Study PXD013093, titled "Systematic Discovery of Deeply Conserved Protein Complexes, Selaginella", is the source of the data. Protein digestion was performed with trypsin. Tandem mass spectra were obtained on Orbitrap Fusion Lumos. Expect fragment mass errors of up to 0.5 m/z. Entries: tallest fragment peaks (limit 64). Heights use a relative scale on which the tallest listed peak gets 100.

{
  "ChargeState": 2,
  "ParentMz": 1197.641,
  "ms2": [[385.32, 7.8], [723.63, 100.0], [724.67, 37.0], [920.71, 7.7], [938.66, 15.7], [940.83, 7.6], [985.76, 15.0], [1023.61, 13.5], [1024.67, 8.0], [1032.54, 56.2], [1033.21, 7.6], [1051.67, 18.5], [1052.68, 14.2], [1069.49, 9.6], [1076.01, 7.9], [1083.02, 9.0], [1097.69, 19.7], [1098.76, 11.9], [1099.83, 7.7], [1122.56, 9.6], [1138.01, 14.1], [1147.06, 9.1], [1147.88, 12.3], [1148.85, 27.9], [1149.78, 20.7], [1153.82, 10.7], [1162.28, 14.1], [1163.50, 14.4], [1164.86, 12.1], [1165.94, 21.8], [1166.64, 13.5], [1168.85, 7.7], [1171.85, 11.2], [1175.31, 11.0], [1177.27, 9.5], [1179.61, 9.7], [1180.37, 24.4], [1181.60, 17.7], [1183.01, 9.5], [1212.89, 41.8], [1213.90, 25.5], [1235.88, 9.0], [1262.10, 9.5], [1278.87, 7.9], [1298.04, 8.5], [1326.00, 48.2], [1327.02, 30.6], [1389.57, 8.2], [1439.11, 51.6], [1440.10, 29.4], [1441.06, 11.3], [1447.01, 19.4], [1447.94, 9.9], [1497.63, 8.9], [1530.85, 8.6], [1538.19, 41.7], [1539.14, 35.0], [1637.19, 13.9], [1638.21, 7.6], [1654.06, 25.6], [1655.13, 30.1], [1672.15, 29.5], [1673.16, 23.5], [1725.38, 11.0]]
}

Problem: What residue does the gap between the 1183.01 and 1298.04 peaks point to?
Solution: The spacing comes out at 115.03. That corresponds to aspartate (D), residue mass 115.03.

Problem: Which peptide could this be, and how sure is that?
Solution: ETTPQNSVVIIDM[Oxidation]NLPLQPLR
Reliability: 0.99

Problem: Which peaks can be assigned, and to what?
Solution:
  385.32 y(3)
  723.63 y(6)
  1097.69 y(9)
  1212.89 y(10)
  1326.00 y(11)
  1439.11 y(12)
  1538.19 y(13)
  1637.19 y(14)
  1032.54 y(18)^2
  1083.02 y(19)^2
  1183.01 b(11)
  1298.04 b(12)
  1672.15 b(15)
  938.66 b(9)-H2O
  1051.67 b(10)-H2O
  1164.86 b(11)-H2O
  1165.94 b(11)-NH3
  1654.06 b(15)-H2O
  1655.13 b(15)-NH3
  724.67 y(6) isotope
  1052.68 b(10)-H2O isotope
  1098.76 y(9) isotope
  1213.90 y(10) isotope
  1327.02 y(11) isotope
  1440.10 y(12) isotope
  1539.14 y(13) isotope
  1638.21 y(14) isotope
  1673.16 b(15) isotope